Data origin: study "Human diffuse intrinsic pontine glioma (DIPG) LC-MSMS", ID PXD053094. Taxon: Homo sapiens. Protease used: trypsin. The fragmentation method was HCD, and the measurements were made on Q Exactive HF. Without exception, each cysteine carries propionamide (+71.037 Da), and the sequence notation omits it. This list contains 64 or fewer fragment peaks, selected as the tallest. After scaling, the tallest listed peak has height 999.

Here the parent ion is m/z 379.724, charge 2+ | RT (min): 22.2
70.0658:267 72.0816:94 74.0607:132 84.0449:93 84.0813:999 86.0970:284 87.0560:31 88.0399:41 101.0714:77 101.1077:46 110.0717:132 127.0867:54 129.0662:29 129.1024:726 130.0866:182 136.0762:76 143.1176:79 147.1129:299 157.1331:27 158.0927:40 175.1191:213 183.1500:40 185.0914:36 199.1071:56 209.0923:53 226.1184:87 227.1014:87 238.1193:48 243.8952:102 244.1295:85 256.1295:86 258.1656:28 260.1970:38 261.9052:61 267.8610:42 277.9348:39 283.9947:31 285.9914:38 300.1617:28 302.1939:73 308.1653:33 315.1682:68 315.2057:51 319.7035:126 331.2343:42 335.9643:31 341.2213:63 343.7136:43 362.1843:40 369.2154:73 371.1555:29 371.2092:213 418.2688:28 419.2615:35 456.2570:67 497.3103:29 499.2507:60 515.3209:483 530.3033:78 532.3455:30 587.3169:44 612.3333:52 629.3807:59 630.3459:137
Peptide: KDPSALK (prob. 0.99)
Modified residues: none; Elemental formula: C33H59N9O11; Calculated mass: 757.4334 Da; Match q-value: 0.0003; From protein: rRNA-processing protein FCF1 homolog (FCF1, Q9Y324); Measured neutral mass: 757.433 Da
Peak assignments: immonium K-NH3 at 84.0813; y1-H2O at 129.1024; y5 at 515.3209; y1 at 147.1129; immonium L/I at 86.0970; immonium P at 70.0658; precursor-NH3(2+) at 371.2092; y1-NH3 at 130.0866; y6 at 630.3459; b2-NH3 at 227.1014; b2-H2O at 226.1184; internal PSA at 256.1295; b2 at 244.1295; internal PSAL at 369.2154; b5 at 499.2507; b6 at 612.3333; internal PSA-H2O at 238.1193; a1 at 101.1077; y3 at 331.2343; immonium D at 88.0399; y2 at 260.1970; y5-H2O at 497.3103; internal DPSA at 371.1555; y5(2+) at 258.1656; y4 at 418.2688